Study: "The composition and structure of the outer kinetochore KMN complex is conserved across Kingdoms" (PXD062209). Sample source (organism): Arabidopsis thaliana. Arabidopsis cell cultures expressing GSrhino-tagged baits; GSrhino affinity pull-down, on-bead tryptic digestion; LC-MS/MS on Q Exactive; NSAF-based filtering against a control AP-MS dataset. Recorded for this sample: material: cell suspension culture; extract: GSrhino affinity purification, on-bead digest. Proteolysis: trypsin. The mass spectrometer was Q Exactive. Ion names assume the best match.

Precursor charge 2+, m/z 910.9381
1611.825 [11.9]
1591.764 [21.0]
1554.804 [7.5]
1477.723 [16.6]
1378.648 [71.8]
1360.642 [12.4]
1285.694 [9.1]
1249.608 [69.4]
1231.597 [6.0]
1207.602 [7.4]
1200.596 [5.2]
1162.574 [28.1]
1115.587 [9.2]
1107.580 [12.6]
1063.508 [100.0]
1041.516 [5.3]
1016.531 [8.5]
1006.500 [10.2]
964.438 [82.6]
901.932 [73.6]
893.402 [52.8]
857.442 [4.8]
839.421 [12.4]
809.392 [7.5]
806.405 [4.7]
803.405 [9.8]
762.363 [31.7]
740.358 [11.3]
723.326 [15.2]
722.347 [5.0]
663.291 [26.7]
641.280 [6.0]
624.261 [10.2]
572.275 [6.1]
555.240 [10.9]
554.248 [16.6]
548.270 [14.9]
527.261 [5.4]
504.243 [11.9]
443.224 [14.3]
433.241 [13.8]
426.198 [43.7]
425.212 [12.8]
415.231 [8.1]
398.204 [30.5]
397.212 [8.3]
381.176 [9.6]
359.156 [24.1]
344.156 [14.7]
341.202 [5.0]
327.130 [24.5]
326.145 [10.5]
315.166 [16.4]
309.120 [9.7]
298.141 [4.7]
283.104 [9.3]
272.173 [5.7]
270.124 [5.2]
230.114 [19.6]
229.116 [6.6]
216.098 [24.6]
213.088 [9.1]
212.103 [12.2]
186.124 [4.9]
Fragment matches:
433.24: y4+
548.27: y5+
663.29: y6+
762.36: y7+
893.40: y8+
964.44: y9+
1063.51: y10+
1162.57: y11+
1249.61: y12+
1378.65: y13+
1477.72: y14+
1591.76: y15+
230.11: b2+
344.16: b3+
443.22: b4+
857.44: b8+
415.23: y4-H2O+
1231.60: y12-H2O+
1360.64: y13-H2O+
212.10: b2-H2O+
213.09: b2-NH3+
326.15: b3-H2O+
327.13: b3-NH3+
425.21: b4-H2O+
426.20: b4-NH3+
555.24: b5-NH3+
641.28: b6-H2O+
740.36: b7-H2O+
839.42: b8-H2O+
901.93: precursor-H2O++
216.10: internal TN
229.12: internal VE
315.17: internal TNV
Interpretation: QTNVESVVAMVDDNTAK [99%]
Modifications: none; Formula: C74H125N21O30S; Calculated mass: 1819.8622 Da; Mass error: -0.3 ppm; Intensity explained: 75%; Cleavages seen: 12 of 16; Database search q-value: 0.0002; Species: Arabidopsis thaliana